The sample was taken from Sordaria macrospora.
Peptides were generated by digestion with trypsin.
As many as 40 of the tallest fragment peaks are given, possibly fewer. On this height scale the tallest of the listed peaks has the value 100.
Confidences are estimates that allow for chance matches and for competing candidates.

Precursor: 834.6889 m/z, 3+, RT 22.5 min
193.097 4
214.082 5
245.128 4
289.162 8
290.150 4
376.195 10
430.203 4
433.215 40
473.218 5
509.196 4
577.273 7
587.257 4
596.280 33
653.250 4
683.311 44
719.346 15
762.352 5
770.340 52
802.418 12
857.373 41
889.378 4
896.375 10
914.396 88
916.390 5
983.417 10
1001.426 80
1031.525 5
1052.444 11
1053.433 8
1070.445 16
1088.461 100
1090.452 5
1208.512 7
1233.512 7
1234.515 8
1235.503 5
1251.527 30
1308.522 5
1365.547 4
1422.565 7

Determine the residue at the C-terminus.
Arginine [R].

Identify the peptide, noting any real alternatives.
AAFGGSGGR[Deamidated]GSSSGGGYSSGSSSYGSGGR
Reliability: very likely
Could also be: none close

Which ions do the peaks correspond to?
289.162 y3 +GGR
376.195 y4 +S
433.215 y5 +G
596.280 y6 +Y
683.311 y7 +S
770.340 y8 +S
857.373 y9 +S
914.396 y10 +G
1001.426 y11 +S
1088.461 y12 +S
1365.547 y15 +GGY
290.150 b3 +AAF
762.352 b9
1251.527 b16
896.375 y10-H2O
983.417 y11-H2O
1070.445 y12-H2O
473.218 b6-H2O
587.257 b8-H2O
889.378 b11-NH3
1233.512 b16-H2O
1234.515 b16-NH3